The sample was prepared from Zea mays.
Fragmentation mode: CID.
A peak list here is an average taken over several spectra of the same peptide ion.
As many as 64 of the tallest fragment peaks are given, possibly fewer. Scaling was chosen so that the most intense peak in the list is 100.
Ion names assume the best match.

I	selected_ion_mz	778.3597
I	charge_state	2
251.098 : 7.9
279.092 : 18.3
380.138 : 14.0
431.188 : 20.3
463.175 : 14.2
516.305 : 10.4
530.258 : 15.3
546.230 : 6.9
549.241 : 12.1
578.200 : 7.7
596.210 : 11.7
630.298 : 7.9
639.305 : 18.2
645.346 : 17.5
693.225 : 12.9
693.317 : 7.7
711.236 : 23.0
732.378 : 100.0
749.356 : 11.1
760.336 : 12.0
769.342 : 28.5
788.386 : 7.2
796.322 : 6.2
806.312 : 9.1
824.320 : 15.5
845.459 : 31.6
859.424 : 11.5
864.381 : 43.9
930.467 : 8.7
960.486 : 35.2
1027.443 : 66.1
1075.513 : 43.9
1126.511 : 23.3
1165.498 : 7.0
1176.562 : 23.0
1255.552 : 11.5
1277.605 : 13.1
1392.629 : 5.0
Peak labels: y4 (516.31) | y5 (645.35) | y6 (732.38) | y7 (845.46) | y8 (960.49) | y9 (1075.51) | y10 (1176.56) | y11 (1277.61) | y11 2+ (639.31) | y12 (1392.63) | b2 (279.09) | b3 (380.14) | b5 (596.21) | b6 (711.24) | b7 (824.32) | y11-H2O 2+ (630.30) | b4-H2O (463.18) | b5-H2O (578.20) | b6-H2O (693.23) | b7-H2O (806.31) | a2 (251.10) | a7 (796.32) | p-H2O 2+ (769.34)
Plausible peptides:
#1 YDTTDDISEEVLR (99%)
PTMs: none; Molecular formula: C65H102N16O28; Calculated mass: 1554.7049 Da; Matched intensity: 64%